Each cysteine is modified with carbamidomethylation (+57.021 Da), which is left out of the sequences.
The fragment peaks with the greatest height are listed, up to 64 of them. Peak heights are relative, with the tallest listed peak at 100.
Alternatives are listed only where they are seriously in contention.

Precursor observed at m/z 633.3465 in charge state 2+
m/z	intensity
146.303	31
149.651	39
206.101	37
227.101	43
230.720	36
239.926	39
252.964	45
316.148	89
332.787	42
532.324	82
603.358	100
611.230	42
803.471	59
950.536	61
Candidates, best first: {"(+42.01)-TTAFSLAPLFR": "high, 90%"}
Modifications: acetylation on the N-terminus
Formula: C60H92N14O16
Precursor mass error: -2.5 ppm
Explained intensity: 58%
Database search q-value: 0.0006
What each peak is: y4 (532.324); y5 (603.358); y7 (803.471); y8 (950.536); b3 (316.148); b2-H2O (227.101)

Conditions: The enzyme used for digestion was trypsin. Spectra were recorded on Orbitrap Fusion Lumos using HCD fragmentation.